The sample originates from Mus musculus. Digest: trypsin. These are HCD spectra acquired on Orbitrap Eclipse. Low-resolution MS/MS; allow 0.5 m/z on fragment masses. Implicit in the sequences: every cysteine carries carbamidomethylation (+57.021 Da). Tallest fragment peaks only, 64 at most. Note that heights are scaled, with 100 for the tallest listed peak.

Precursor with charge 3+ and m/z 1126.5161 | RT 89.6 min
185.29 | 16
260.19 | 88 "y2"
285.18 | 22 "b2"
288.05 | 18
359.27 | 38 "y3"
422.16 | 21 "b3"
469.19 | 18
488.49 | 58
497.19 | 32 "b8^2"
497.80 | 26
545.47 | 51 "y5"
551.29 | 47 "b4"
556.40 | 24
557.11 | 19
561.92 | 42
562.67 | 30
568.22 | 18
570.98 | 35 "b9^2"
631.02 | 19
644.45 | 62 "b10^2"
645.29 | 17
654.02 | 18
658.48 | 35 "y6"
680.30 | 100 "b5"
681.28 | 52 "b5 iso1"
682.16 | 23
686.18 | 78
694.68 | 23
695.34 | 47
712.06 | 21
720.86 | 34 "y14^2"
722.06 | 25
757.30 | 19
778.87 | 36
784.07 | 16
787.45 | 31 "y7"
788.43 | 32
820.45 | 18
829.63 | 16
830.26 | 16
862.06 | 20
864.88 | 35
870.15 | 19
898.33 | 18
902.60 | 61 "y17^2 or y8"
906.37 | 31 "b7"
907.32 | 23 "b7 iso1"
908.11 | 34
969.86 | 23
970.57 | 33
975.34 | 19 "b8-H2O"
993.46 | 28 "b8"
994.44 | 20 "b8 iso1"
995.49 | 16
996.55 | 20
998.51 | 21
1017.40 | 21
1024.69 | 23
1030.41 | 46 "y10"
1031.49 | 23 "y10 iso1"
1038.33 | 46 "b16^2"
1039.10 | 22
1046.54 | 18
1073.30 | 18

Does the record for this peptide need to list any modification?
No modifications to list.

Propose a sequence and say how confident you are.
RQHEEPESFFTWFTDHSDAGADELGEVIK, probability 99%

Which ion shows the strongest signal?
That peak, m/z 680.30, is b5: the first 5 residues (RQHEE), charge 1+.

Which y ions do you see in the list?
y2, y3, y5, y6, y7, y10 and y14.

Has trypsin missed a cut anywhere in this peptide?
Missed cleavage count: 1; located after R1.

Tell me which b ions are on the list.
b2, b3, b4, b5, b7, b8, b9, b10 and b16.